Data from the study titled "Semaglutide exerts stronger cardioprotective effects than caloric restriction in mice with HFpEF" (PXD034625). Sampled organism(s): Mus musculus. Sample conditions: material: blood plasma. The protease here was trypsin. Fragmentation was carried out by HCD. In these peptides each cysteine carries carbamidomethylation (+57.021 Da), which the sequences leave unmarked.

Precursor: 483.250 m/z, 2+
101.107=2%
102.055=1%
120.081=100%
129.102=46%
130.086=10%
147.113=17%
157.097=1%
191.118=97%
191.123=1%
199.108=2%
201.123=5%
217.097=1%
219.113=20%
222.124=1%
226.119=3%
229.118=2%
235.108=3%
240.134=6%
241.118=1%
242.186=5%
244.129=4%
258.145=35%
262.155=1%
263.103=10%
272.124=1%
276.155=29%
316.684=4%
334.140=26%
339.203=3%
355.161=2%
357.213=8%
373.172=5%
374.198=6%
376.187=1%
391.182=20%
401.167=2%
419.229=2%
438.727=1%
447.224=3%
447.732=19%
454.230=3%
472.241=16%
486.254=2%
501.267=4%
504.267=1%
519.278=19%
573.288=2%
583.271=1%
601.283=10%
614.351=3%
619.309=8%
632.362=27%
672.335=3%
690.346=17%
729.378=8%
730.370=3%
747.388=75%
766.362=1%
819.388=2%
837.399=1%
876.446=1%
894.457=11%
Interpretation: AFDLKDEK
Match probability: 99%
Could also be: none close
Mods: none; Calculated monoisotopic mass: 964.4866 Da; Share of listed intensity explained: 92%; Bond coverage: 7 of 7; Peptide ends: one end was not made by the enzyme
Matched peaks:
- 147.113: y1
- 276.155: y2
- 391.182: y3
- 519.278: y4
- 632.362: y5
- 316.684: y5(2+)
- 747.388: y6
- 374.198: y6(2+)
- 894.457: y7
- 447.732: y7(2+)
- 219.113: b2
- 334.140: b3
- 447.224: b4
- 690.346: b6
- 819.388: b7
- 129.102: y1-H2O
- 130.086: y1-NH3
- 258.145: y2-H2O
- 373.172: y3-H2O
- 501.267: y4-H2O
- 614.351: y5-H2O
- 729.378: y6-H2O
- 876.446: y7-H2O
- 438.727: y7-H2O(2+)
- 672.335: b6-H2O
- 191.118: a2
- 419.229: a4
- 201.123: internal DL-CO
- 229.118: internal DL
- 235.108: internal FD-CO
- 242.186: internal LK
- 244.129: internal KD
- 263.103: internal FD
- 357.213: internal DLK
- 376.187: internal FDL
- 472.241: internal DLKD
- 486.254: internal LKDE
- 101.107: K immonium
- 102.055: E immonium
- 120.081: F immonium